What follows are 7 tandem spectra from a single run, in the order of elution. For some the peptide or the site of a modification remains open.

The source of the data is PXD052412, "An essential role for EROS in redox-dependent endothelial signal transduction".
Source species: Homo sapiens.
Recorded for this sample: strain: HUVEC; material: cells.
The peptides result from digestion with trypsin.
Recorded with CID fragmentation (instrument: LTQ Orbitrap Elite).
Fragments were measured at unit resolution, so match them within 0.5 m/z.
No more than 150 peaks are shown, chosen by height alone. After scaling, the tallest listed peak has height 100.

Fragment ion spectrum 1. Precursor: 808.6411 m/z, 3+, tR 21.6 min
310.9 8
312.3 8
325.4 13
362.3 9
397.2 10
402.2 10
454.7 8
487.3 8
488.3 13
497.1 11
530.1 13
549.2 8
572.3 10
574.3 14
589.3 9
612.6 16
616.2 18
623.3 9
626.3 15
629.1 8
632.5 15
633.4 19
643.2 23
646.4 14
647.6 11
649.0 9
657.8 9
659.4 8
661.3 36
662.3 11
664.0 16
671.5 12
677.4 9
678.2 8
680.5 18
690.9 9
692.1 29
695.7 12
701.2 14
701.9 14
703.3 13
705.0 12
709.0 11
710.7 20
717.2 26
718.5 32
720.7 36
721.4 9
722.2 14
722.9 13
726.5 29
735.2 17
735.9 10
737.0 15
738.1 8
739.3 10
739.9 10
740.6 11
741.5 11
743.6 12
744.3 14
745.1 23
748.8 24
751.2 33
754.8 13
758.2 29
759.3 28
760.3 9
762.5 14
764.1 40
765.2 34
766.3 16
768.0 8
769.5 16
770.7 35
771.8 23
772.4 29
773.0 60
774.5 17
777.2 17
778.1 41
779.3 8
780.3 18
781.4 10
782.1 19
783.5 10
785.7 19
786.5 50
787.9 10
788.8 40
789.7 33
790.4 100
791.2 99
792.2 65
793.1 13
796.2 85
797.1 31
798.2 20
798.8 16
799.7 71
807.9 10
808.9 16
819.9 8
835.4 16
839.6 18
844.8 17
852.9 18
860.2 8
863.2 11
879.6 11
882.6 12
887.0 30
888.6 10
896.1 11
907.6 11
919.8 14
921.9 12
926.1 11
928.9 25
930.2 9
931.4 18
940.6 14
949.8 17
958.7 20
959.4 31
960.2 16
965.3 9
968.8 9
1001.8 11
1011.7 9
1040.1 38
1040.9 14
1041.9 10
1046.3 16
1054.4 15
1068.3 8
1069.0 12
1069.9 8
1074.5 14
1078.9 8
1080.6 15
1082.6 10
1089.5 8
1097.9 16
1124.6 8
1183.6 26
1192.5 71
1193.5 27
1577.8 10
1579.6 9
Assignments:
y17 2+: 949.8
b3: 397.2
b8: 1054.4
b10 2+: 643.2
b14 2+: 786.5
Peptide candidates:
1. QMHEDYCFQCGDGGELVM[+15.9949]CDK [probable, 90%]
Organism: Homo sapiens

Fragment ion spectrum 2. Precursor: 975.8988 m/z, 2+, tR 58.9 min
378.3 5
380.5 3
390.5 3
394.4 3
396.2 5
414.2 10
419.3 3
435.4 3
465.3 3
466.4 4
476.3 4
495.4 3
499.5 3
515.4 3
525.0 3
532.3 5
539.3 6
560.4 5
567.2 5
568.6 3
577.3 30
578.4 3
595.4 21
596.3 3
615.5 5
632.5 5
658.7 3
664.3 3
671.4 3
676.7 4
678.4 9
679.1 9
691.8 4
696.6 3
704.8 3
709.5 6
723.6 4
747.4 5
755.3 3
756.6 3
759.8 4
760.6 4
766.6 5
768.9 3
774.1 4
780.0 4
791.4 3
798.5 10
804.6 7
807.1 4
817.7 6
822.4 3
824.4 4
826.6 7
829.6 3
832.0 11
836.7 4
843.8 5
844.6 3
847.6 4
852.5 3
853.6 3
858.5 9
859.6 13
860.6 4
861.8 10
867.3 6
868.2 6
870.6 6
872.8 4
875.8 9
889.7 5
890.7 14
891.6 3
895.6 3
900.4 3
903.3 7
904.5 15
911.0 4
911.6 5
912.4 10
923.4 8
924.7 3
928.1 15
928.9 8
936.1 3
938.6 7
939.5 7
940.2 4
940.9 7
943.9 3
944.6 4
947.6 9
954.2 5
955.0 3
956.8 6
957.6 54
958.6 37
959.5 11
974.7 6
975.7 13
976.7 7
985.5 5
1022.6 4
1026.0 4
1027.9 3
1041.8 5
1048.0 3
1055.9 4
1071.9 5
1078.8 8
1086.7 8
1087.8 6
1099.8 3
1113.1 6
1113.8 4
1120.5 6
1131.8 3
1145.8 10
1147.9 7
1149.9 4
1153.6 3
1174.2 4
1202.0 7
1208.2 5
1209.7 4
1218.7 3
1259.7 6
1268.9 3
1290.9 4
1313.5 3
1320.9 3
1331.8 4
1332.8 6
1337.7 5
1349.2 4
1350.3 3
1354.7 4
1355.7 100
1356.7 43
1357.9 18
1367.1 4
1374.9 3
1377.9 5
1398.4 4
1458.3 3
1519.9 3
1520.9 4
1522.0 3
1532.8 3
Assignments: nothing assigned
Peptide candidates: none found

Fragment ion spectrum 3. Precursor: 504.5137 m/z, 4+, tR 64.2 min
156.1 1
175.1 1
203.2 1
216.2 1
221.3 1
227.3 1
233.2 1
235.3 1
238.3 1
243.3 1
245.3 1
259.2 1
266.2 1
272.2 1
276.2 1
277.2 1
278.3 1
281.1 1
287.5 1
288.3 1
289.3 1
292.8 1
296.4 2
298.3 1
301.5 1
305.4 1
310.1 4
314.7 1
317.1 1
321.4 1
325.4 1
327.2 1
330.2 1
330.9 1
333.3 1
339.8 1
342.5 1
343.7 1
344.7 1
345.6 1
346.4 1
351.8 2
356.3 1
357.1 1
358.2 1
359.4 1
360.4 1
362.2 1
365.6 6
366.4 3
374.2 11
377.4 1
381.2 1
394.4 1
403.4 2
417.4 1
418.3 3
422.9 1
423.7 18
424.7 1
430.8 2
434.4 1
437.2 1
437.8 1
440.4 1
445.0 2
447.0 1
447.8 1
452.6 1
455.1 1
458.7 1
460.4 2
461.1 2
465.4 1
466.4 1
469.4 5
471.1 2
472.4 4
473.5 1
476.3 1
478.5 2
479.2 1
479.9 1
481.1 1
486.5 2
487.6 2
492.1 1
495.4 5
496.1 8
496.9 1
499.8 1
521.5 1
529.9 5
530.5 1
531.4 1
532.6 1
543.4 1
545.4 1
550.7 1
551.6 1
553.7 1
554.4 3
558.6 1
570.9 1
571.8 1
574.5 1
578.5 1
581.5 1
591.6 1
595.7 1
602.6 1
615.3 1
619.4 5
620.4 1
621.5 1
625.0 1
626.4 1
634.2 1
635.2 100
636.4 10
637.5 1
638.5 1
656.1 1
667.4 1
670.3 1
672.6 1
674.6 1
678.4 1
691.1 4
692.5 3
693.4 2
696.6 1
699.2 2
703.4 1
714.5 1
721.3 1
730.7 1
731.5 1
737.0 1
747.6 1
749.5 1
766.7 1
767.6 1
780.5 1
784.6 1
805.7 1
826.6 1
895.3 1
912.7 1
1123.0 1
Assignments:
y9 3+: 351.8
y11 3+: 423.7
b5: 619.4
b5 2+: 310.1
y4-NH3: 461.1
b4-H2O: 472.4
y6 2+ or b6 2+: 374.2
y11 2+ or b11 2+: 635.2
b4-H2O isotope: 473.5
b5 isotope: 620.4
Peptide candidates:
1. QFLTEQCIASFRLCLSR [probable, 90%]
Organism: Homo sapiens

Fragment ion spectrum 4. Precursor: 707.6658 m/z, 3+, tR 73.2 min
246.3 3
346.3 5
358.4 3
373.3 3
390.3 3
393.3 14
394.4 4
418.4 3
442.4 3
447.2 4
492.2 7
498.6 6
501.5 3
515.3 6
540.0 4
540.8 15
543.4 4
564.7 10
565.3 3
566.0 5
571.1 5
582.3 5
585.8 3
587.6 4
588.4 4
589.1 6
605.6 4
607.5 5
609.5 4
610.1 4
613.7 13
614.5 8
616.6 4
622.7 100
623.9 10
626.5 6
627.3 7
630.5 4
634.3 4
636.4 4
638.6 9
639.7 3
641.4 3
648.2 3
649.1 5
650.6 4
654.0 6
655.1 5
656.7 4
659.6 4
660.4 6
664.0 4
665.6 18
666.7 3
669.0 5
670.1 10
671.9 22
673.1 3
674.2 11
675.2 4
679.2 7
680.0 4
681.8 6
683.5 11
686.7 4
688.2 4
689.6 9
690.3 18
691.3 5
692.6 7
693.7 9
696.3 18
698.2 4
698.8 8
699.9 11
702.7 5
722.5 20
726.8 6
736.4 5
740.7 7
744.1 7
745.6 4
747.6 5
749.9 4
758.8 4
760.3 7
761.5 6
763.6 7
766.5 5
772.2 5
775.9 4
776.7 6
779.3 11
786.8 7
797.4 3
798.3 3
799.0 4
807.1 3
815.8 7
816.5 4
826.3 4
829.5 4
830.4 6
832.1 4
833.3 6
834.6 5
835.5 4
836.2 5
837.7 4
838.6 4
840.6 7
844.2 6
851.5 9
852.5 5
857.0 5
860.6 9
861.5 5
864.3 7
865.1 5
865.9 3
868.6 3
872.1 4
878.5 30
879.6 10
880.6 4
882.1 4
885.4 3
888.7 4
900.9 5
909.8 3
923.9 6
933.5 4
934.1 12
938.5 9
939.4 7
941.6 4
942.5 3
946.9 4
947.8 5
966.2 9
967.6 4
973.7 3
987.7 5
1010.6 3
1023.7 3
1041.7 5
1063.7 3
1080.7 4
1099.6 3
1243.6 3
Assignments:
y2: 246.3
y3: 393.3
y4: 492.2
y6: 722.5
y7: 851.5
y8: 966.2
y9 2+: 540.8
y10: 1243.6
y10 2+: 622.7
y11 2+: 671.9
b7: 779.3
b8: 878.5
b16 2+: 938.5
b8-H2O: 860.6
y3 isotope: 394.4
y7 isotope: 852.5
b8 isotope: 879.6
Peptide candidates:
1. TQVLSSYVYNDEDDVFAR [confident, 99%]
Calculated monoisotopic mass: 2119.9698 Da | Organism: Homo sapiens

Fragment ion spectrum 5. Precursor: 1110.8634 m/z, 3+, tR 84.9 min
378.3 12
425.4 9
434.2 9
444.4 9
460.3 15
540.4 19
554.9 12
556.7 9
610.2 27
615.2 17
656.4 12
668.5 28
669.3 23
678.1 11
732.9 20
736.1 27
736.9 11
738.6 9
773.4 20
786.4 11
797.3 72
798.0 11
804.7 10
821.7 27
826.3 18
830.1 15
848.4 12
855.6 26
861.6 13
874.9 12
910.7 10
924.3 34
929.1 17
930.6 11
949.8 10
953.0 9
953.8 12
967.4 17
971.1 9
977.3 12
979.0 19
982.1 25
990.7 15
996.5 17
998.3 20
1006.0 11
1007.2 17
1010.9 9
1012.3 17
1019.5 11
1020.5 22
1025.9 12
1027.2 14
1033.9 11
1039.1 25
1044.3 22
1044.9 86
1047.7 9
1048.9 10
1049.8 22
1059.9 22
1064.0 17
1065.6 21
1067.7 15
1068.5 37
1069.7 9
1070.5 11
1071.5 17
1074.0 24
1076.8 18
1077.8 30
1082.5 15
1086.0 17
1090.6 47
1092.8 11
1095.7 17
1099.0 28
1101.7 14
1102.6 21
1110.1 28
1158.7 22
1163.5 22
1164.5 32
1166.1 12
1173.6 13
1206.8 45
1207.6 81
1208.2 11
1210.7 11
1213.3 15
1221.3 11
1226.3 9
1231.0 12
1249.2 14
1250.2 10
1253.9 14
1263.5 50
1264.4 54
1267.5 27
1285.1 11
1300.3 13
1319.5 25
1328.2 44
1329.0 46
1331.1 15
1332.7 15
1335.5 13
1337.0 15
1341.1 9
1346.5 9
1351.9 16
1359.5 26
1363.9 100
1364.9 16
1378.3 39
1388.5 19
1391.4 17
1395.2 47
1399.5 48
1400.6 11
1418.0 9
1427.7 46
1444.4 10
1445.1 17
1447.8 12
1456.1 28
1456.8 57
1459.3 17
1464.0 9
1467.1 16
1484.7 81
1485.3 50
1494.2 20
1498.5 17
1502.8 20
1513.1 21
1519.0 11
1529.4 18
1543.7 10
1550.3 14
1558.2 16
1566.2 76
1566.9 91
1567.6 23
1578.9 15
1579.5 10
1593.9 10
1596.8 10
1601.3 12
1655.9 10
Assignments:
y4: 540.4
y5: 668.5
y6: 797.3
y18 2+: 1020.5
y21 2+: 1164.5
y22 2+: 1207.6
y23 2+: 1264.4
y24 2+: 1329.0
y25 2+: 1363.9
y26 2+: 1399.5
y28 2+: 1456.8
y29 2+: 1485.3
y30 2+: 1566.9
y30 3+: 1044.9
b21 2+: 996.5
b31 2+: 1578.9
b9-H2O: 786.4
Peptide candidates:
1. VVYGGGAAEISCALAVSQEADKCPTLEQYAMR [probable, 90%]
Organism: Homo sapiens

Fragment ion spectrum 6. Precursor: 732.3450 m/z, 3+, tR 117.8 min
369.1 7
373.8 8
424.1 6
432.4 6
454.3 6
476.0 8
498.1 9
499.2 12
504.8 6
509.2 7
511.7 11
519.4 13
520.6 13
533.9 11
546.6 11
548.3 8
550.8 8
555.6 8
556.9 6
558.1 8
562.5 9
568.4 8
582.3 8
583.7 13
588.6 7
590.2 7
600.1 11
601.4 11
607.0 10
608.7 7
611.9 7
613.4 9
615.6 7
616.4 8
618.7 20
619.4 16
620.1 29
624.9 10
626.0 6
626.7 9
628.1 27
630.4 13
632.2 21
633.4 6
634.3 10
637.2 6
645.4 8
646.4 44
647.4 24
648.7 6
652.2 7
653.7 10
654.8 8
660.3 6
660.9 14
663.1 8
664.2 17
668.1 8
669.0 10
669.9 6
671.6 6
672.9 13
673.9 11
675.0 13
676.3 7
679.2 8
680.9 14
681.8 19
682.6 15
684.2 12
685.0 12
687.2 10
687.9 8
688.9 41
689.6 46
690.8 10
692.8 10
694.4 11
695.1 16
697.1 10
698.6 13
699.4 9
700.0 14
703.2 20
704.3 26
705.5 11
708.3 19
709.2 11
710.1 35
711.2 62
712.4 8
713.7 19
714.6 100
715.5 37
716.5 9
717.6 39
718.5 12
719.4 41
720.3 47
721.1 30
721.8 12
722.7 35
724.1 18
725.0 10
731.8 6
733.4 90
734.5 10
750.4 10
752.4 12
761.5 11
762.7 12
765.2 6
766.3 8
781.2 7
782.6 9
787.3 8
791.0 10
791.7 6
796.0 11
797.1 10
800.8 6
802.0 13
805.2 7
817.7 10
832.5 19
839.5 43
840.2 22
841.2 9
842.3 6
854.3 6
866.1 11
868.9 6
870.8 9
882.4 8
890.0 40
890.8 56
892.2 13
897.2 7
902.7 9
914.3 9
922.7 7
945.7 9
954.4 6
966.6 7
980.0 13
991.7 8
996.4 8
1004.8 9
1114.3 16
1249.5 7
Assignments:
y16 2+: 890.8
y17 2+: 954.4
y19 3+: 688.9
b11 2+: 582.3
b13 2+: 694.4
b15 2+: 802.0
b18 2+: 996.4
b6-H2O: 646.4
Peptide candidates:
1. MGVKTFTHSSSSHSQEM[+15.9949]LGK [confident, 99%]
Calculated monoisotopic mass: 2194.0147 Da | Organism: Homo sapiens

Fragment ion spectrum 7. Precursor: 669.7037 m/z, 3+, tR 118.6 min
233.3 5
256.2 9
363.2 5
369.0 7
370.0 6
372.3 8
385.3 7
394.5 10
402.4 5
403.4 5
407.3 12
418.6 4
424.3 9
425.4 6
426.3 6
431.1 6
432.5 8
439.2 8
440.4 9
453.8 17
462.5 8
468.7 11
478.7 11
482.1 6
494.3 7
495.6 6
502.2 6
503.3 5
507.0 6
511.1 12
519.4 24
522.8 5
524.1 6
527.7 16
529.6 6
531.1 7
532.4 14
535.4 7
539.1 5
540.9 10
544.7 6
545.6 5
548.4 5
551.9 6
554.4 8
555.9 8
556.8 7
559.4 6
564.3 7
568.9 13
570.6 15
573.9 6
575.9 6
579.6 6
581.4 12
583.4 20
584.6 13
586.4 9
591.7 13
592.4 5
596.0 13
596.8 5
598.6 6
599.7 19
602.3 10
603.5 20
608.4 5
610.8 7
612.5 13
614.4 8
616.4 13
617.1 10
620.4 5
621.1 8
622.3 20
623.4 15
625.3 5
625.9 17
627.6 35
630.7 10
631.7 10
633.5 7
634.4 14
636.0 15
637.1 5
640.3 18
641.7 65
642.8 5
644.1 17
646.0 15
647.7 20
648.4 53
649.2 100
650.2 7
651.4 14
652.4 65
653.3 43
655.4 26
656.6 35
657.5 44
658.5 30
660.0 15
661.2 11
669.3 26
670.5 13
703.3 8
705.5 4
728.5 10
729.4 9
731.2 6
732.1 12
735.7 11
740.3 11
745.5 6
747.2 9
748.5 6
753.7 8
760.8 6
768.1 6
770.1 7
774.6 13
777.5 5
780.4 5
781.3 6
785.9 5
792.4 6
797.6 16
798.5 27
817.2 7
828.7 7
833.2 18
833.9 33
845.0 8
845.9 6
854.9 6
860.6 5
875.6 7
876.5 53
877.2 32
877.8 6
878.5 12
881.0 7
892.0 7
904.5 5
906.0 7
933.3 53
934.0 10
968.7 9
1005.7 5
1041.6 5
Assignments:
y6: 649.2
y7: 748.5
y8: 876.5
y14 2+: 797.6
y15 2+: 833.2
y17 2+: 933.3
y18 2+: 968.7
b3: 256.2
b7: 656.6
b12 2+: 630.7
y6 isotope: 650.2
Peptide candidates:
1. AALSALESFLKQVSNMVAK [probable, 95%]
Calculated monoisotopic mass: 2006.0870 Da | Organism: Homo sapiens